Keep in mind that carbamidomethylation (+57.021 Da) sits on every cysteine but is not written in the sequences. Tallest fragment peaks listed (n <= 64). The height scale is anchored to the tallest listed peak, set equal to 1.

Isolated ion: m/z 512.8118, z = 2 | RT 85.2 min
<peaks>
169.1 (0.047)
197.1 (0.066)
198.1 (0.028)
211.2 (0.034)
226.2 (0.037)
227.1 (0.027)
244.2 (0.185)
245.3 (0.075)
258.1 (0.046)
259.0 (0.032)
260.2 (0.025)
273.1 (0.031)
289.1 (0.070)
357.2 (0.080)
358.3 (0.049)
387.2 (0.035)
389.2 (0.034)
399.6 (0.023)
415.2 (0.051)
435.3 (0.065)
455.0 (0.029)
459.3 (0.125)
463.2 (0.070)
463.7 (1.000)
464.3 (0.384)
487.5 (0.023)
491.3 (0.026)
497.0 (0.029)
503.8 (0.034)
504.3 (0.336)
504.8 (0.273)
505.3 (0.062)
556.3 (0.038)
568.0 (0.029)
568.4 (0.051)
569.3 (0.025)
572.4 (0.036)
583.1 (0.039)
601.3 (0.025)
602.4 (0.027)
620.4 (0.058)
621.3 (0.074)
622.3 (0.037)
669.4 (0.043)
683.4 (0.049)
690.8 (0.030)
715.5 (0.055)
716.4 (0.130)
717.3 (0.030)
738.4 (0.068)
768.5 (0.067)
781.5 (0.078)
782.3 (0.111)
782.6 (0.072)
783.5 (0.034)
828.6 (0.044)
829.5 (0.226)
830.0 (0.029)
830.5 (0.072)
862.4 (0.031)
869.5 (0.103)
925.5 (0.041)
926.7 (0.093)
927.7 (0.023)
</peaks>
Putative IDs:
  VPINMLLPK, 0.99
Monoisotopic mass: 1023.6151 Da
Cleavages seen: 6 of 8
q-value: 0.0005
Protein: Nudix hydrolase domain-containing protein (AB1Y20_016971, A0AB34IA50)
Location: 210-218
Taxon: Prymnesium parvum
Precursor neutral mass: 1023.609 Da
Order not shown by the fragments: M5-L6, P8-K9
Matched peaks:
244.2  y2
357.2  y3
601.3  y5
715.5  y6
828.6  y7
463.7  y8²⁺
197.1  b2
781.5  b7
226.2  y2-H2O
169.1  a2
504.3  parent-H2O²⁺
504.8  parent-NH3²⁺

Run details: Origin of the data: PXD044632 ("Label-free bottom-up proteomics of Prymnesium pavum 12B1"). The sample derives from Prymnesium parvum. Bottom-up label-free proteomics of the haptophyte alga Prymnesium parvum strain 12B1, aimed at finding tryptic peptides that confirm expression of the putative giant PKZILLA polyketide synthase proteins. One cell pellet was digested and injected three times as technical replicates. Recorded for this sample: strain: 12B1; material: lyophilized cell pellet; extract: tryptic peptides (urea/SDS lysate). The protease used was trypsin. Fragmentation by CID; spectra measured on Orbitrap Fusion. Low-resolution MS/MS; allow 0.5 m/z on fragment masses.